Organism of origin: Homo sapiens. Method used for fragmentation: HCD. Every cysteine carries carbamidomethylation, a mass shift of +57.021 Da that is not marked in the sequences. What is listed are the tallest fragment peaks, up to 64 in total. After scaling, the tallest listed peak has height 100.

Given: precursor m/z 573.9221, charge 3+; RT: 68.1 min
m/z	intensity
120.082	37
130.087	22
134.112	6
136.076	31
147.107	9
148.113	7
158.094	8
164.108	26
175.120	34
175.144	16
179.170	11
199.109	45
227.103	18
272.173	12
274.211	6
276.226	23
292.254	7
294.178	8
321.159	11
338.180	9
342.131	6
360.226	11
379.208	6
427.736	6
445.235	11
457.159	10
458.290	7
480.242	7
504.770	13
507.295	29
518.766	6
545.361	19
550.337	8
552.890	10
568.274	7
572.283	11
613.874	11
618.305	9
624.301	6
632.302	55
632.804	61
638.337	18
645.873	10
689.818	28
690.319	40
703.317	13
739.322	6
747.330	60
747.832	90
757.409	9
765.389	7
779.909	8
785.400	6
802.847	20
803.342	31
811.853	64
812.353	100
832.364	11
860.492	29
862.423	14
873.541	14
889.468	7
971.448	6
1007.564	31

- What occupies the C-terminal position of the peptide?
  Arginine (R)

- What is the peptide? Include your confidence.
  PEDDFQREMSFYR (near certain, 99%)

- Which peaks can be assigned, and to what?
  175.120,y1
338.180,y2
572.283,y4
832.364,y6
632.302,y9^2
689.818,y10^2
747.330,y11^2
811.853,y12^2
227.103,b2
342.131,b3
457.159,b4
158.094,y1-NH3
321.159,y2-NH3
971.448,y7-NH3
802.847,y12-H2O^2
803.342,y12-NH3^2
199.109,a2
120.082,imm F
136.076,imm Y
632.804,y9^2 isotope
690.319,y10^2 isotope
747.832,y11^2 isotope
812.353,y12^2 isotope